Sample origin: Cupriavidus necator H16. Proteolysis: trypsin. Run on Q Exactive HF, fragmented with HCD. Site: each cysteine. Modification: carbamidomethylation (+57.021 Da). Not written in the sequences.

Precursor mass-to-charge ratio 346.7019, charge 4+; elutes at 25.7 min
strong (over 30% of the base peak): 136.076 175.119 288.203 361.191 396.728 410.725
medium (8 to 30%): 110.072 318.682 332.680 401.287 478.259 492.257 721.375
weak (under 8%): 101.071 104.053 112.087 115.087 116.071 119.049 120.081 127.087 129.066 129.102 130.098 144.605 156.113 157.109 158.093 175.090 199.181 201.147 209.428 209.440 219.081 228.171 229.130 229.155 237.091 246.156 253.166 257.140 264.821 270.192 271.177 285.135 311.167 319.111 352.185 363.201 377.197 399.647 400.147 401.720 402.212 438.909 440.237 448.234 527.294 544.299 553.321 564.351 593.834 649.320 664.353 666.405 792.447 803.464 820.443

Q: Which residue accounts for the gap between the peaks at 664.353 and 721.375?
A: Between the peaks lies a gap of 57.022, matching glycine (G), for which the residue mass is 57.021.

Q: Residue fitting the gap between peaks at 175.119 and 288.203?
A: The distance between the peaks is 113.084, which fits the residue mass of leucine or isoleucine (L/I), 113.084.

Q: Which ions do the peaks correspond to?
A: 101.07 [imm(Q)] | 110.07 [imm(H)] | 112.09 [imm(R-NH3)] | 127.09 [b2-NH3(2+)] | 136.08 [imm(Y)] | 144.61 [y2(2+)] | 157.11 [y1-H2O] | 158.09 [y1-NH3] | 175.12 [y1] | 201.15 [y3(2+)] | 253.17 [b2-NH3] | 270.19 [b2] | 271.18 [y2-NH3] | 288.20 [y2] | 332.68 [b5(2+)] | 352.19 [b6-H2O(2+)] | 361.19 [b6(2+)] | 401.29 [y3] | 401.72 [b7-H2O(2+)] | 402.21 [b7-NH3(2+)] | 410.73 [b7(2+)] | 492.26 [b8(2+)] | 527.29 [b4] | 564.35 [y4] | 664.35 [b5] | 721.38 [b6] | 792.45 [a7] | 820.44 [b7]

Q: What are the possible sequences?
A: LREQHGVYLLR
ID confidence: 99%

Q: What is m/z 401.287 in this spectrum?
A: The ion observed at m/z 401.287 is y3. It represents the last 3 residues (LLR), charge 1+.

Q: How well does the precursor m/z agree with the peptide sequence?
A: m/z calculated: 346.7018. Resulting error: +0.2 ppm.

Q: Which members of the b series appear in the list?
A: b2, b4, b5, b6, b7 and b8.